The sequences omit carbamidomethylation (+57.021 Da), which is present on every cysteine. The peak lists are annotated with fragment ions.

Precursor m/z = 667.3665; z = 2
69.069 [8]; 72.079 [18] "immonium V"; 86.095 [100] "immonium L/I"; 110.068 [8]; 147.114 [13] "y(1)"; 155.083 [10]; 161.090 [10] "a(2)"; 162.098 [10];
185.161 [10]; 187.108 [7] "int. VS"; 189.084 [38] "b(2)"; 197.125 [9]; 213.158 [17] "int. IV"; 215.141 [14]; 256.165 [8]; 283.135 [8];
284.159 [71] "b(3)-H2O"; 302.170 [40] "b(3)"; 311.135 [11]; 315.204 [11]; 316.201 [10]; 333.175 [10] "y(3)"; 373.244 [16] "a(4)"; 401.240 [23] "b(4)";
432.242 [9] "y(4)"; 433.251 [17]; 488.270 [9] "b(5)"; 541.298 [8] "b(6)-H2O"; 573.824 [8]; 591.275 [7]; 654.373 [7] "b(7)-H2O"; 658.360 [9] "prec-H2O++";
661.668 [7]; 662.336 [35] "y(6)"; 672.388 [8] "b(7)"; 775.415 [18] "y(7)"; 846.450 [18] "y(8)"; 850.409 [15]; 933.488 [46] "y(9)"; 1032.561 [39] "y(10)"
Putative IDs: {"STIVSAITEVADK": 0.99}
Theoretical neutral mass: 1332.7137 Da
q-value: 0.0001
Source protein: CBS domain-containing protein (cbs, I3R769)
Protein positions: 282-294
Species: Haloferax mediterranei

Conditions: Taxonomy: Haloferax mediterranei ATCC 33500. The sample: strain: R-4 (ATCC 33500); material: membrane fraction (detergent micelles); genotype: wild type; treatment: anaerobic with 50 mM nitrate (denitrifying); time: 6 days anaerobic incubation; medium: 20% salt water with 0.5% yeast extract; extract: Triton X-100 solubilised membrane proteins; method: reversed-phase peptide LC, positive ESI QTOF, Auto MS/MS. Protein cleavage by trypsin. MS/MS fragmentation: CID.